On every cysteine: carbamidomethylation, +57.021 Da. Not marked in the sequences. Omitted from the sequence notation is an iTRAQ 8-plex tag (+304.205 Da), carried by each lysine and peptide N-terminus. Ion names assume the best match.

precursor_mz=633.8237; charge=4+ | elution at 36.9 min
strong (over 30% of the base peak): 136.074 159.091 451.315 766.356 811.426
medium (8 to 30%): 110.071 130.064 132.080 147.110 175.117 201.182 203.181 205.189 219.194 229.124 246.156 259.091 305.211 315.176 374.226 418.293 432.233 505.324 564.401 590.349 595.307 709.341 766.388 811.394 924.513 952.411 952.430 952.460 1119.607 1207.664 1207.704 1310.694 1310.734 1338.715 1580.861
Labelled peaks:
imm(W): 159.091
y6: 766.356
imm(Y): 136.074
y1: 175.117
tag ion: 305.211
b9: 1338.715
y5: 709.341
y7: 952.430
b11: 1580.861
b8: 1207.664
y4: 595.307
y2: 246.156
y3: 432.233
ID: SYQLRPGTMIEWGNYWAR
How sure: confident, 99%
Modifications: only the fixed ones
Formula: C109[13C]7H170N31[15N]O30S
Calculated mass: 2531.2687 Da
Backbone bonds with an ion: 9 of 17
From protein: NIPSNAP domain-containing protein (NIPSNAP2, A0ABI7XNY6)
Location: 191-208
Protein's organism: Felis catus
Measured neutral mass: 2531.266 Da

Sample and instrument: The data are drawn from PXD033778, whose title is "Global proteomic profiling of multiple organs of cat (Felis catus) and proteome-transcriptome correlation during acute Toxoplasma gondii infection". organism=Felis catus. Conditions of this sample: time: 7 days post-infection. The peptides result from digestion with trypsin. Instrument of acquisition: TripleTOF 5600.